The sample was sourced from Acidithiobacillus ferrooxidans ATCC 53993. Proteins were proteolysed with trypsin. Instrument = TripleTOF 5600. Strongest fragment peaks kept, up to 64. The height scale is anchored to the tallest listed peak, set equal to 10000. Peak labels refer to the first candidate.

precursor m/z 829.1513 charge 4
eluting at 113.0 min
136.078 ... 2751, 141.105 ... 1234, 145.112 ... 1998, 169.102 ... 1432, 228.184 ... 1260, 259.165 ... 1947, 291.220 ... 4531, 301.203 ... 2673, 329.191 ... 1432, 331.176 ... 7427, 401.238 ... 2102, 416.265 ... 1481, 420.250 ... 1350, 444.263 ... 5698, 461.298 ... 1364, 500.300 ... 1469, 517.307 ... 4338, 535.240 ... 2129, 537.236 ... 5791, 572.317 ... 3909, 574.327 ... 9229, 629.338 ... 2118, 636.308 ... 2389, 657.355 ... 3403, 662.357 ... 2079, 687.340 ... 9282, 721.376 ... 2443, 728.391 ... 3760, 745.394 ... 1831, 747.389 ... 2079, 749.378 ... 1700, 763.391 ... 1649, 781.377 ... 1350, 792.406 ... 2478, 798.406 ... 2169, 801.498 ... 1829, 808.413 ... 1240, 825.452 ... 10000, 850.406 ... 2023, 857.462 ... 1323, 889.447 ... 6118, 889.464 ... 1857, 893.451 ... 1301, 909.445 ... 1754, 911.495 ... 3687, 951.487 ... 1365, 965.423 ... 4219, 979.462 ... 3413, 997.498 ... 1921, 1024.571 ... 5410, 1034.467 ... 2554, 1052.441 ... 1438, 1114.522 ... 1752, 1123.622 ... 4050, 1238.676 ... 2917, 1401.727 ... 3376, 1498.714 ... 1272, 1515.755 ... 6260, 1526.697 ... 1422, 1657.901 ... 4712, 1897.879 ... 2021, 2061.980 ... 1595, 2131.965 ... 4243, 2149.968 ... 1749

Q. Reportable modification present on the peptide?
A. Yes, as follows: an iTRAQ 4-plex tag on the N-terminus, an iTRAQ 4-plex tag on K11, oxidation on M21 and an iTRAQ 4-plex tag on K25.

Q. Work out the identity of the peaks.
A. 291.220 y1 | 420.250 y2 | 517.307 y3 | 574.327 y4 | 721.376 y5 | 792.406 y6 | 889.464 y7 | 331.176 b2 | 444.263 b3 | 572.317 b4 | 687.340 b5 | 850.406 b6 | 2061.980 b15 | 1034.467 b8-17 | 1897.879 b14-17 | 2131.965 b16-17 | 416.265 a3 | 136.078 Y immonium

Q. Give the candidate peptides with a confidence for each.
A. [+144.1021]-ADIQDYNSTPK[+144.1021]YETFSYLPAM[+15.9949]GPEK[+144.1021] [99%]

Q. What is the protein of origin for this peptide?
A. Ribulose bisphosphate carboxylase small subunit 1 (cbbS1, P28896), residues 2 to 26; number of other genes with the same peptide: 1.

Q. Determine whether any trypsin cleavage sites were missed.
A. After K11; 1 in total.

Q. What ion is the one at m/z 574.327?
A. The peak at m/z 574.327 belongs to y4, i.e. the last 4 residues (GPEK), charge 1+.

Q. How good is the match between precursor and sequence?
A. The calculated m/z comes out at 829.1629, for an error of -14.0 ppm.